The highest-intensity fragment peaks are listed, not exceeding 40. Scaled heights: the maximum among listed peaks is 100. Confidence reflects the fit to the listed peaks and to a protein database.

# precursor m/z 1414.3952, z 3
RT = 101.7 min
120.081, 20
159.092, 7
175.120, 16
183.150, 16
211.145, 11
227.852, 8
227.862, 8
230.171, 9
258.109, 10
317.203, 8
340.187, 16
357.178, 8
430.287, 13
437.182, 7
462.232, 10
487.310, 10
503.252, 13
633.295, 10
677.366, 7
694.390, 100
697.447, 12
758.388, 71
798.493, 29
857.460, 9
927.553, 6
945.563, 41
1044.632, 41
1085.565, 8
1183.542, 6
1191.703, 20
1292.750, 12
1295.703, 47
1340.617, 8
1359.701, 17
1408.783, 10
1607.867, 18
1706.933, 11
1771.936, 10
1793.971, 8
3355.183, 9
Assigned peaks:
175.120 → y1
758.388 → y6
857.460 → y7
1359.701 → y11
317.203 → b1
430.287 → b2
487.310 → b3
697.447 → b5
798.493 → b6
945.563 → b7
1044.632 → b8
1191.703 → b9
1292.750 → b10
1607.867 → b14
1706.933 → b15
1793.971 → b16
694.390 → y6-CH4SO
1085.565 → y9-CH4SO
1295.703 → y11-CH4SO
1408.783 → y12-CH4SO
1771.936 → y15-CH4SO
927.553 → b7-H2O
183.150 → PL-CO internal
211.145 → PL internal
258.109 → QE internal
340.187 → ELP internal
357.178 → QEV internal
503.252 → PIEY internal
120.081 → F immonium
230.171 → cleaved tag
Call: (tmt)-SIGPLTFVFTGSGNVSQGAQEVFSELPIEYVPPEM(ox)LR, fairly confident, 90%
PTMs: a TMT 6/10/11-plex tag on the N-terminus and oxidation on M35
Molecular formula: C190[13C]4H299N44[15N]O59S
Observed mass: 4240.164 Da

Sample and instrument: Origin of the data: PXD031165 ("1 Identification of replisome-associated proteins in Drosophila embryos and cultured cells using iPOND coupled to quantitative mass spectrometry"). The sample material stems from Drosophila melanogaster. The sample: extract: iPOND streptavidin pull-down of EdU-labelled nascent chromatin; multiplexed conditions: EdU pulse and thymidine chase replicates. Digested with trypsin. The peptide ions were fragmented by HCD.